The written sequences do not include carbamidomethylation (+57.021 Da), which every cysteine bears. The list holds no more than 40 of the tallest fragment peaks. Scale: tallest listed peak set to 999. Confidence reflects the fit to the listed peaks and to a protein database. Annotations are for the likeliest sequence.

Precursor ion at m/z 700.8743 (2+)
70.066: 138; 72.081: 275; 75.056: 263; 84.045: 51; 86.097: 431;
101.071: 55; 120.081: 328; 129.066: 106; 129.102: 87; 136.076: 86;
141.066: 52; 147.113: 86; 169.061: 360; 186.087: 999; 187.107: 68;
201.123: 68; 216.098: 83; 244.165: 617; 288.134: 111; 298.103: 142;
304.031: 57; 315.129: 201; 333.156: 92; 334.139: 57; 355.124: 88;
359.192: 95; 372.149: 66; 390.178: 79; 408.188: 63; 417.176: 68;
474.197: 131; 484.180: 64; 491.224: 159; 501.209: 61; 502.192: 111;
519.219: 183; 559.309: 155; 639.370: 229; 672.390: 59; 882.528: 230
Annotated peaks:
147.113  y1 +K
244.165  y2 +P
359.192  y3 +D
559.309  y5 +SI
672.390  y6 +L
882.528  y8 +PL
186.087  b2 +GQ
315.129  b3 +E
372.149  b4 +G
519.219  b5 +F
129.102  y1-H2O
169.061  b2-NH3
298.103  b3-NH3
355.124  b4-NH3
501.209  b5-H2O
502.192  b5-NH3
491.224  a5
201.123  int LS
334.139  int EGF
639.370  int PLLSID
70.066  imm(P)
84.045  imm(E-H2O)
86.097  imm(L/I)
101.071  imm(Q)
120.081  imm(F)
Best match: GQEGFPLLSIDPK (0.99)
Modifications: none
Molecular formula: C64H101N15O20
Monoisotopic mass: 1399.7347 Da
Precursor error: -0.5 ppm
Matched intensity: 76%
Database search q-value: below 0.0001
Protein match: Fatty acid synthase subunit beta, fungi type (CNAG_02099, J9VVH4)
Position in protein: 325-337
Taxon: Cryptococcus neoformans
Measured neutral mass: 1399.734 Da
Order taken from the database: G1-Q2, P6-L7, S9-I10

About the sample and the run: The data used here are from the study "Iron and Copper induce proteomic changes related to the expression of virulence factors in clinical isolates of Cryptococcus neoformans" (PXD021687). The sample under study is from Cryptococcus neoformans VNI. The sample: strain: clinical isolate 2807 (VNI); material: cytoplasmic protein extract of yeast cells; medium: minimal medium. Protease used: trypsin. Tandem mass spectra were obtained on Q Exactive HF.